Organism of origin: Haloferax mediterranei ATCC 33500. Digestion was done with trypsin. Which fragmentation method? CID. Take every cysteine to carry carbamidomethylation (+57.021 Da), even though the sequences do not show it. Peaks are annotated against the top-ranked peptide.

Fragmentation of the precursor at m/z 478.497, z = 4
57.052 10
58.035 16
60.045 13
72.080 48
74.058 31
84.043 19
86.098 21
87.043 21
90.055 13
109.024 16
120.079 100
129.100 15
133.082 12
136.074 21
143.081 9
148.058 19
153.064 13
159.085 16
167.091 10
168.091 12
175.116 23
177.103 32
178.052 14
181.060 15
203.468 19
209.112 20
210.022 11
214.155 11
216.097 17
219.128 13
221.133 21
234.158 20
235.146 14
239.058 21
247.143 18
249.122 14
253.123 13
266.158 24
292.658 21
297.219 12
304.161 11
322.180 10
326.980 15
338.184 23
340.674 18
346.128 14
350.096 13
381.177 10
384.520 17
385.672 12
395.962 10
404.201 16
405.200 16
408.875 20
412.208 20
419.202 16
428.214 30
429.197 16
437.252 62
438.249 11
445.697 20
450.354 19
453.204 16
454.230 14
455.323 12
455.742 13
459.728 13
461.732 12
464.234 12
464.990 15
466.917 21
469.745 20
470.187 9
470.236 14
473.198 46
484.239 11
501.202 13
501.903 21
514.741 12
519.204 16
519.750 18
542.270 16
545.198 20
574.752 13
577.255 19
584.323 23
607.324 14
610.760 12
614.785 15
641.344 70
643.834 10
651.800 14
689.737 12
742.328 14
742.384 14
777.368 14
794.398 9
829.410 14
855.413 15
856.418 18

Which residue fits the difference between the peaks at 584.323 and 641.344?
For a gap of 57.021, the match is glycine (G), with residue mass 57.021.

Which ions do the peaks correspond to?
ion	m/z
y1 +R	175.12
y2 +Y	338.18
y3 +V	437.25
y3++	219.13
y4 +F	584.32
y4++	292.66
y5 +G	641.34
y6 +T	742.38
y7 +S	829.41
b8	855.41
b8++	428.21
y8-H2O++	470.24
y11-H2O++	643.83
b8-H2O++	419.20
immonium S	60.05
immonium V	72.08
immonium Q-NH3	84.04
immonium L/I	86.10
immonium F	120.08
immonium Y	136.07

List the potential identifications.
IAHGPMTFVQSTGFVYR (99%)

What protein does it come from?
Monoamine oxidase (maoC2, I3RB72), residues 60 to 76.

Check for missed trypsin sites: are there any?
Missed sites: 0.

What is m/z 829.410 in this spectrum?
The peak at m/z 829.410 belongs to y7, i.e. the last 7 residues (STGFVYR), charge 1+.